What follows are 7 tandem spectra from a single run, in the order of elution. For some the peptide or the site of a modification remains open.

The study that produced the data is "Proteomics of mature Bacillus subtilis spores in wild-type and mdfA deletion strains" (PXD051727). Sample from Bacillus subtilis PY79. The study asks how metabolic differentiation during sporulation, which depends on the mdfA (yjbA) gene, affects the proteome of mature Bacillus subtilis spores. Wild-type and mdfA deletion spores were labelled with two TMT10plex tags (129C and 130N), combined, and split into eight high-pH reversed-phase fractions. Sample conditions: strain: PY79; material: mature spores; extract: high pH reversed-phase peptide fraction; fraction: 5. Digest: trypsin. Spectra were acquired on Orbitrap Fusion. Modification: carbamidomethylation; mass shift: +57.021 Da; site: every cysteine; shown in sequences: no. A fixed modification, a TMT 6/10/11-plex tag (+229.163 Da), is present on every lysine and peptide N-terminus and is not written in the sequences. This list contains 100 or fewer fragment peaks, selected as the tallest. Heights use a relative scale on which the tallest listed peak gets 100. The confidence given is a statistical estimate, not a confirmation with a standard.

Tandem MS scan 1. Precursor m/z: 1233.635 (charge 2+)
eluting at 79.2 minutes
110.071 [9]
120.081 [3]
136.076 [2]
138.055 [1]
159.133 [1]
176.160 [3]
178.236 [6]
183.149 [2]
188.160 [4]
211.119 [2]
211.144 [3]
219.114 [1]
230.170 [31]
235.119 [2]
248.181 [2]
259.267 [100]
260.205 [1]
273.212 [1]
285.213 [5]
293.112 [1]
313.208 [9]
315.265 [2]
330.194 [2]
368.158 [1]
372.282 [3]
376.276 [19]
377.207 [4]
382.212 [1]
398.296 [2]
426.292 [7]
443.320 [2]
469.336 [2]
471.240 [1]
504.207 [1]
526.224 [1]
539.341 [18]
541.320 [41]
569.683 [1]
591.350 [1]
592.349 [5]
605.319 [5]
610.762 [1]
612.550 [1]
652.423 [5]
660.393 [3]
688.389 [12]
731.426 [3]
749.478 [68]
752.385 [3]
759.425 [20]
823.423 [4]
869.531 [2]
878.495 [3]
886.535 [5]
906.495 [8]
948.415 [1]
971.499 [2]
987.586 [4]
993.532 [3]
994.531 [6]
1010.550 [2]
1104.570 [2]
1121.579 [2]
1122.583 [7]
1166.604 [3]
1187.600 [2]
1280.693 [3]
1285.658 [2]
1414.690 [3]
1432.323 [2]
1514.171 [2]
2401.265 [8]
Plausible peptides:
#1 M(+15.99)LDFAFSQYETHPLYK as its M+2 isotope (confidence 0.95)
Calculated mass: 2463.2550 Da | Explained intensity: 57%
Identified fragments:
y1: 376.28
y2: 539.34
y3: 652.42
y4: 749.48
y5: 886.54
y6: 987.59
b1: 377.21
b3: 605.32
b4: 752.39
b5: 823.42
b2-CH4SO: 426.29
b3-CH4SO: 541.32
b4-CH4SO: 688.39
b5-CH4SO: 759.43
b6-CH4SO: 906.50
b7-CH4SO: 993.53
b8-CH4SO: 1121.58
ETH internal: 368.16
immonium H: 110.07
immonium F: 120.08
immonium Y: 136.08
cleaved tag: 230.17
b7-CH4SO isotope: 994.53
b8-CH4SO isotope: 1122.58

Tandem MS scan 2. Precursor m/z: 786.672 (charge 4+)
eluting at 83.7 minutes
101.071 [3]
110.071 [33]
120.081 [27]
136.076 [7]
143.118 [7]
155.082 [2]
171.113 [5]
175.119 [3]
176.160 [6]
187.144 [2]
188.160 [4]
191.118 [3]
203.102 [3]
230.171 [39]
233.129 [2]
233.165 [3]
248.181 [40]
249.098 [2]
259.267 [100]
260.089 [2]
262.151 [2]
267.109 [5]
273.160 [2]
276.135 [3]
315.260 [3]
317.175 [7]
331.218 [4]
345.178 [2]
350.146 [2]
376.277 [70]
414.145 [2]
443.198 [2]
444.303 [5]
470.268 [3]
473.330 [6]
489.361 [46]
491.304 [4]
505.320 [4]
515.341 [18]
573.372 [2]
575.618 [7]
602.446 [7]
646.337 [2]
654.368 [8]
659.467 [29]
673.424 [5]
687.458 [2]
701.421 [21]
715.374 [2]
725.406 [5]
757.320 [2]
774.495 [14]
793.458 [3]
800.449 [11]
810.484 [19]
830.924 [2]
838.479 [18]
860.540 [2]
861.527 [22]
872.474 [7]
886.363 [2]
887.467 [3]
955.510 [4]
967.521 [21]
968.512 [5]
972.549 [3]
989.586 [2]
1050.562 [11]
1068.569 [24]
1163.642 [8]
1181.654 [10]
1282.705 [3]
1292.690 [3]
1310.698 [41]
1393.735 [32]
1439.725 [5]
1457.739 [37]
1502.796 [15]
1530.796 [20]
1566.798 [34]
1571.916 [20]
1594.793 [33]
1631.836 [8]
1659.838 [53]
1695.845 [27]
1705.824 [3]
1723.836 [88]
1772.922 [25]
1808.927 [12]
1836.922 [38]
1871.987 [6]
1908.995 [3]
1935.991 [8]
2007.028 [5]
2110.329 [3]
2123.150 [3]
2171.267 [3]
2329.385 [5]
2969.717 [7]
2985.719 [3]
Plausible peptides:
#1 TLAWHETLEM(+15.99)HELVAFQSN(+0.98)GLIK as its M+1 isotope (confidence 0.90)
Calculated mass: 3141.6575 Da | Explained intensity: 73%
Identified fragments:
y1: 376.28
y2: 489.36
y3: 602.45
y4: 659.47
y5: 774.50
y6: 861.53
y7: 989.59
b1: 331.22
b2: 444.30
b3: 515.34
b4: 701.42
b5: 838.48
b6: 967.52
b7: 1068.57
b8: 1181.65
b9: 1310.70
b10: 1457.74
b11: 1594.79
b12: 1723.84
b13: 1836.92
b14: 1935.99
b15: 2007.03
b7-H2O: 1050.56
b8-H2O: 1163.64
b9-H2O: 1292.69
b10-CH4SO: 1393.74
b10-H2O: 1439.73
b11-CH4SO: 1530.80
b12-CH4SO: 1659.84
b12-H2O: 1705.82
b13-CH4SO: 1772.92
b14-CH4SO: 1871.99
a4: 673.42
a5: 810.48
a9: 1282.71
a11: 1566.80
a12: 1695.85
a13: 1808.93
VA-CO internal: 143.12
VA internal: 171.11
HE-H2O internal: 249.10
SN(+0.98)G internal: 260.09
HE internal: 267.11
FQ internal: 276.14
EM(+15.99)H internal: 414.15
immonium Q: 101.07
immonium H: 110.07
immonium F: 120.08
cleaved tag: 230.17

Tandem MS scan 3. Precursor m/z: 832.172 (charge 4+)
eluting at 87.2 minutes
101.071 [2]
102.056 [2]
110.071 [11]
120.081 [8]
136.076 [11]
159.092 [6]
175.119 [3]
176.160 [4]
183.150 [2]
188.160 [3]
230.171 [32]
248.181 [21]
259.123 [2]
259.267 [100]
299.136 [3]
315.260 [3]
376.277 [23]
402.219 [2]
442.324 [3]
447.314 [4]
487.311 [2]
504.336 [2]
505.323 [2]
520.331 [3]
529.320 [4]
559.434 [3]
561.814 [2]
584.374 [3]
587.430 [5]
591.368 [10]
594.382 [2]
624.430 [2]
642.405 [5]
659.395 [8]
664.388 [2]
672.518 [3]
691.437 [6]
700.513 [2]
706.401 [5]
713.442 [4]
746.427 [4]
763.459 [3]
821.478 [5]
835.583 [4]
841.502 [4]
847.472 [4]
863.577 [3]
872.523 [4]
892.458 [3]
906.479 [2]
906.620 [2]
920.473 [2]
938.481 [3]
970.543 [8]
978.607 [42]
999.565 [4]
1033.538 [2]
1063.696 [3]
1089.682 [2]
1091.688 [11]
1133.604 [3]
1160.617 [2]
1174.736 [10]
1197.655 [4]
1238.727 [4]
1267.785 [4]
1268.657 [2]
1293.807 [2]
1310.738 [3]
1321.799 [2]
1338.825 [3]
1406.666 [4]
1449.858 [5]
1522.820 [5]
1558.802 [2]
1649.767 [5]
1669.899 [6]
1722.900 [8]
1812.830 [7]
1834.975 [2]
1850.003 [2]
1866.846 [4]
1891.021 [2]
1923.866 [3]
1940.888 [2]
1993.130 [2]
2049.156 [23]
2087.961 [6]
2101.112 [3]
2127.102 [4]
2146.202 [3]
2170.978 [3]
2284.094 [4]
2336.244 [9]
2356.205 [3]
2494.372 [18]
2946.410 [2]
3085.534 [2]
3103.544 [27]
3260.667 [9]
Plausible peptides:
#1 KLYDLM(+15.99)FQYGWYSVEAEDSQK, carrying a sodium ion in place of a proton (+21.982 Da) at an undetermined site (confidence 0.90)
Identified fragments:
y1: 376.28
y2: 504.34
y3: 591.37
y4: 706.40
y6: 906.48
y10: 1406.67
y12: 1649.77
y13: 1812.83
y14: 1940.89
y15: 2087.96
b1: 587.43
b2: 700.51
b3: 863.58
b4: 978.61
b5: 1091.69
b6: 1238.73
y2-NH3: 487.31
y14-NH3: 1923.87
y17-CH4SO: 2284.09
b7-CH4SO: 1321.80
b8-CH4SO: 1449.86
b12-NH3 2+: 1033.54
b15-CH4SO: 2356.21
a1: 559.43
a2: 672.52
a3: 835.58
a5: 1063.70
immonium Q: 101.07
immonium E: 102.06
immonium F: 120.08
immonium Y: 136.08
immonium W: 159.09
cleaved tag: 230.17

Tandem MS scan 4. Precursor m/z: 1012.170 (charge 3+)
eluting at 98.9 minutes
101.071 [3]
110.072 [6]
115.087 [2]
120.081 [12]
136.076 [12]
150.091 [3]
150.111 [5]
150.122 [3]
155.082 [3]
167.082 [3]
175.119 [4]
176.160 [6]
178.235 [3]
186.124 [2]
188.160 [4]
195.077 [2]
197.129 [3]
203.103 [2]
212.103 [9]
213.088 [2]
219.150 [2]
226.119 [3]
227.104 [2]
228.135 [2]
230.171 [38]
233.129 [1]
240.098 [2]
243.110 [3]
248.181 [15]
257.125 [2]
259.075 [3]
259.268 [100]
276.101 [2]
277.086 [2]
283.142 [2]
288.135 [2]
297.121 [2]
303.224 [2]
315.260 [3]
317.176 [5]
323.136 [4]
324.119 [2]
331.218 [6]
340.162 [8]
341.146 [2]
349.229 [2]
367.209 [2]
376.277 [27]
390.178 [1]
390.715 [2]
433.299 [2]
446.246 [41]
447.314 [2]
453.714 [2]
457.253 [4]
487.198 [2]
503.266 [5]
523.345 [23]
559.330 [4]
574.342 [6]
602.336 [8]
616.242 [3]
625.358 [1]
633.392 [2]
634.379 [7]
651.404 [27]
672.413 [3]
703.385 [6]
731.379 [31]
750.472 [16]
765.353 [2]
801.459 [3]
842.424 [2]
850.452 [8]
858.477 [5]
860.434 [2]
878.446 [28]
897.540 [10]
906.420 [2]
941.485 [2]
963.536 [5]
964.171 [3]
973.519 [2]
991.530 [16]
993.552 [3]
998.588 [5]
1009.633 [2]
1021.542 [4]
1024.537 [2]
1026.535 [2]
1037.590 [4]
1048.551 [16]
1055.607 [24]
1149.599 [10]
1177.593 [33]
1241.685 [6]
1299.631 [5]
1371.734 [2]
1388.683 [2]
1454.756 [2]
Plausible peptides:
#1 TN(+0.98)GVEFLGEPNQM(+15.99)EWGTFVQFK as its M+1 isotope (confidence 0.50)
#2 TN(+0.98)GVEFLGEPNQ(+0.98)M(+15.99)EWGTFVQFK (confidence 0.20)
#3 TN(+0.98)GVEFLGEPN(+0.98)QM(+15.99)EWGTFVQFK (confidence 0.15)
Identified fragments for the first candidate:
y1: 376.28
y2: 523.35
y3: 651.40
y4: 750.47
y5: 897.54
y6: 998.59
y7: 1055.61
y8: 1241.69
b1: 331.22
b2: 446.25
b3: 503.27
b4: 602.34
b5: 731.38
b6: 878.45
b7: 991.53
b8: 1048.55
b9: 1177.59
b11: 1388.68
y3-H2O: 633.39
y3-NH3: 634.38
y7-H2O: 1037.59
b6-H2O: 860.43
b7-H2O: 973.52
a1: 303.22
a4: 574.34
a5: 703.39
a6: 850.45
a7: 963.54
a9: 1149.60
PN internal: 212.10
EP internal: 227.10
VQ internal: 228.14
NQ internal: 243.11
M(+15.99)E-H2O internal: 259.08
QM(+15.99) internal: 276.10
M(+15.99)E internal: 277.09
EPN-H2O internal: 323.14
PNQ internal: 340.16
EPN internal: 341.15
PNQM(+15.99) internal: 487.20
PNQM(+15.99)E internal: 616.24
immonium Q: 101.07
immonium F: 120.08
cleaved tag: 230.17

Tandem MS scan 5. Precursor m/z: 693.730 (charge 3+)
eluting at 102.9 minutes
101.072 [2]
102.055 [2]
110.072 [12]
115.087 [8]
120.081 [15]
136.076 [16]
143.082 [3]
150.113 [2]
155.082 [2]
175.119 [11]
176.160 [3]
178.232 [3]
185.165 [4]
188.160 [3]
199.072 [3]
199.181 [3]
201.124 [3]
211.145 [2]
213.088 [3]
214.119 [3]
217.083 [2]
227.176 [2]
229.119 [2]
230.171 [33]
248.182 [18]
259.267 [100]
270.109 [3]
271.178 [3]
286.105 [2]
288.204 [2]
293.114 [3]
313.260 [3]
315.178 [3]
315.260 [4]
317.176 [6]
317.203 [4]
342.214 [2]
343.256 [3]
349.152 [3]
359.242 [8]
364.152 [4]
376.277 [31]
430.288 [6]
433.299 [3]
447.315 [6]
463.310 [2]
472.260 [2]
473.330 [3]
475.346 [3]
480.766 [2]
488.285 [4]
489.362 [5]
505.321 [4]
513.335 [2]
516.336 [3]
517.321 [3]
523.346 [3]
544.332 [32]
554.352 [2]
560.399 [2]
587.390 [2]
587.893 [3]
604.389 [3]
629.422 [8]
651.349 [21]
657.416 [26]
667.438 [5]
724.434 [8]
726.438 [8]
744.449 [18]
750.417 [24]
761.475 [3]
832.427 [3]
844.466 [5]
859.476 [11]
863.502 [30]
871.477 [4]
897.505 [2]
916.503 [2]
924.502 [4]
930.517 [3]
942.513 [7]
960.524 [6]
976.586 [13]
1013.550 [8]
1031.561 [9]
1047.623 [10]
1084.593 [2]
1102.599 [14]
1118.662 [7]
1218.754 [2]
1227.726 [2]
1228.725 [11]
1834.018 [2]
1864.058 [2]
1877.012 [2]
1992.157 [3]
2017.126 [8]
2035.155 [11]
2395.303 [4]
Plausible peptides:
#1 SLNLSN(+0.98)TAAILVYEALR as its M+1 isotope (confidence 0.90)
Calculated mass: 2077.1622 Da | Explained intensity: 52%
Identified fragments:
y1: 175.12
y2: 288.20
y3: 359.24
y4: 488.29
y5: 651.35
y6: 750.42
y7: 863.50
y8: 976.59
y9: 1047.62
y10: 1118.66
b1: 317.20
b2: 430.29
b3: 544.33
b4: 657.42
b5: 744.45
b6: 859.48
b7: 960.52
b8: 1031.56
b9: 1102.60
y2-NH3: 271.18
y3-NH3: 342.21
y5-H2O 2+: 317.18
b5-H2O: 726.44
b7-H2O: 942.51
b8-H2O: 1013.55
b9-H2O: 1084.59
a3: 516.34
a4: 629.42
AA-CO internal: 115.09
AA internal: 143.08
N(+0.98)T-H2O internal: 199.07
IL-CO internal: 199.18
LS internal: 201.12
N(+0.98)T internal: 217.08
IL internal: 227.18
YE internal: 293.11
YEA internal: 364.15
immonium E: 102.06
immonium Y: 136.08
cleaved tag: 230.17

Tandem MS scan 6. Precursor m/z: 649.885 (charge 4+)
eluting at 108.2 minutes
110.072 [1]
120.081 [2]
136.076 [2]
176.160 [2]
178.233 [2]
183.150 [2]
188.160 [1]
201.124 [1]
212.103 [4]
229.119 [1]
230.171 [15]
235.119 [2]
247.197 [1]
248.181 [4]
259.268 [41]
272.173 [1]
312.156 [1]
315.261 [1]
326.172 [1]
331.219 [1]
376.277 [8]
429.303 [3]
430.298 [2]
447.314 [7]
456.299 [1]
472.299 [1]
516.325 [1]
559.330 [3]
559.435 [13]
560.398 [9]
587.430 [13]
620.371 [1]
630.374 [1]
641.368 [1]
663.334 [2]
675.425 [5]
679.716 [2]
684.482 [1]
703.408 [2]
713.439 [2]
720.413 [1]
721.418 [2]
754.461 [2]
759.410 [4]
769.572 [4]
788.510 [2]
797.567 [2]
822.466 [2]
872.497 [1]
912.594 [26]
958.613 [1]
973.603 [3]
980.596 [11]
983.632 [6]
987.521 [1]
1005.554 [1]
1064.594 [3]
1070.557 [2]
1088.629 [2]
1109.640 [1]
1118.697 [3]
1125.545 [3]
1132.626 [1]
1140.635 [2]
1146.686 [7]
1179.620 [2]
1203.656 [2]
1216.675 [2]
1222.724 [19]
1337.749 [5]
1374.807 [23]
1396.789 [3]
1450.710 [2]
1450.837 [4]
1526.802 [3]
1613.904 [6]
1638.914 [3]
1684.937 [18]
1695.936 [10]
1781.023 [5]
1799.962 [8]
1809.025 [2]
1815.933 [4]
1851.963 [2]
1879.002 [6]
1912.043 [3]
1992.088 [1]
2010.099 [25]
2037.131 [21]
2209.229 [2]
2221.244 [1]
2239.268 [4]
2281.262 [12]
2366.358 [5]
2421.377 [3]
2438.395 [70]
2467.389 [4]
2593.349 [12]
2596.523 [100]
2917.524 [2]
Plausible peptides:
#1 KPIDAYLDIEGIIDIAK with a sodium ion in place of a proton (+21.982 Da); the site is not settled (confidence 0.90)
Identified fragments:
y1: 376.28
y2: 447.31
y3: 560.40
y4: 675.43
y5: 788.51
y7: 958.61
y8: 1109.64
y9: 1222.72
y10: 1337.75
y11: 1450.84
y12: 1613.90
y13: 1684.94
y14: 1799.96
y16: 2010.10
y16 2+: 1005.55
b1: 587.43
b2: 684.48
b3: 797.57
b4: 912.59
b5: 983.63
b6: 1146.69
b8: 1374.81
b10: 1638.91
b11: 1695.94
b12: 1809.03
b14: 2037.13
b16: 2221.24
y2-H2O: 429.30
y16-H2O: 1992.09
a1: 559.44
a3: 769.57
a6: 1118.70
a12: 1781.02
p: 2596.52
PID internal: 326.17
immonium Y: 136.08
cleaved tag: 230.17

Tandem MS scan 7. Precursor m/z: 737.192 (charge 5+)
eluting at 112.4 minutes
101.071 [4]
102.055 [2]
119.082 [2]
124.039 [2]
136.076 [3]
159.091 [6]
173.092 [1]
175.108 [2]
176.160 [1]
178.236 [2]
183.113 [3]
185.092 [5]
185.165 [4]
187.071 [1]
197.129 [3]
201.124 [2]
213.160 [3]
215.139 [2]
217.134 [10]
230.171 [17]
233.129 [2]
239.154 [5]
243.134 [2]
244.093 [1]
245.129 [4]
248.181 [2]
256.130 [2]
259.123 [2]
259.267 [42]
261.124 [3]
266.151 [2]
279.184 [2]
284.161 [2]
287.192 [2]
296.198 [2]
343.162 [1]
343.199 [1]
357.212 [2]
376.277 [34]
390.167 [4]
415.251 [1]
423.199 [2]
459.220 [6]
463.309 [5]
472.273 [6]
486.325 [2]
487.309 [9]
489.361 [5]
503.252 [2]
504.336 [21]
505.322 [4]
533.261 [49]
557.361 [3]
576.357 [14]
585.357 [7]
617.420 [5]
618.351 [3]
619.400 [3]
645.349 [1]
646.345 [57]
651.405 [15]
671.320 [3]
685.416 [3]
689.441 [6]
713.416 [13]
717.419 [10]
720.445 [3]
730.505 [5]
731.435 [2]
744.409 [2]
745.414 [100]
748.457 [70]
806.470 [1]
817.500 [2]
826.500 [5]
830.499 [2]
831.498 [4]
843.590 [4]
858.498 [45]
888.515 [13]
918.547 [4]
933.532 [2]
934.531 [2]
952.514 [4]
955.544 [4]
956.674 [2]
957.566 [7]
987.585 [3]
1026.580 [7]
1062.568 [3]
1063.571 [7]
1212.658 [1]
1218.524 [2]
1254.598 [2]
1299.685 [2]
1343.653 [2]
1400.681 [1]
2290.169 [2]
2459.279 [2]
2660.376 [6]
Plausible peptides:
#1 GMDIVIVTTANTDEEARELLTQVGM(+15.99)PFQK as its M+1 isotope (confidence 0.85)
#2 GMDIVIVTTAN(+0.98)TDEEARELLTQVGM(+15.99)PFQK (confidence 0.05)
Calculated mass: 3679.9207 Da | Explained intensity: 67%
Identified fragments for the first candidate:
y1: 376.28
y2: 504.34
y3: 651.41
y4: 748.46
y6: 952.51
b1: 287.19
b3: 533.26
b4: 646.35
b5: 745.41
b6: 858.50
b7: 957.57
y2-H2O: 486.33
y2-NH3: 487.31
y4-NH3: 731.44
y5-CH4SO: 831.50
y6-CH4SO: 888.52
y7-CH4SO: 987.59
y22-CH4SO: 2660.38
a4: 618.35
a5: 717.42
a6: 830.50
TA internal: 173.09
VT-H2O internal: 183.11
IV-CO internal: 185.17
LT-H2O internal: 197.13
VT internal: 201.12
IV internal: 213.16
LT internal: 215.14
PF-CO internal: 217.13
EL internal: 243.13
PF internal: 245.13
LTQ internal: 343.20
immonium Q: 101.07
immonium E: 102.06
cleaved tag: 230.17